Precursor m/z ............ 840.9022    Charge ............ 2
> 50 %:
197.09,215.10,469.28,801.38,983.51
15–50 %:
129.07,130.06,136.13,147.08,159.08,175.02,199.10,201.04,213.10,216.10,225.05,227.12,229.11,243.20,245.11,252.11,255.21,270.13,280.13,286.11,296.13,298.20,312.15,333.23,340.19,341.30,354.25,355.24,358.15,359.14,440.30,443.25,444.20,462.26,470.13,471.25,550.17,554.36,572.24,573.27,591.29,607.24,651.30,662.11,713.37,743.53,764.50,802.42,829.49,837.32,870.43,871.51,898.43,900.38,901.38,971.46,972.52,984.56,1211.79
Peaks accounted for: 147.08 = y1 +K, 333.23 = y3 +SV, 462.26 = y4 +E, 591.29 = y5 +E, 801.38 = y7 +PL, 243.20 = b2 +EL, 713.37 = b6, 129.07 = y1-H2O, 130.06 = y1-NH3, 229.11 = y2-NH3, 870.43 = y8-H3PO4, 983.51 = y9-H3PO4, 225.05 = b2-H2O, 354.25 = b3-H2O, 469.28 = b4-H2O, 215.10 = a2, 572.24 = a5, 470.13 = b4-H2O 13C, 802.42 = y7 13C, 984.56 = y9-H3PO4 13C
Best candidate: ELEDLLS(ph)PLEESVK, high, 99%
Calculated monoisotopic mass: 1679.7907 Da | Share of listed intensity explained: 43% | From protein: Nuclear pore glycoprotein p62 (Nup62, Q63850) | Location: 406-419 | Protein's organism: Mus musculus | Stretches of unproven order: E1-L2, E3-L6, P8-L9, S12-V13

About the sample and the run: Biological source: Mus musculus. Run on Orbitrap Fusion Lumos. Low-resolution MS/MS; allow 0.5 m/z on fragment masses.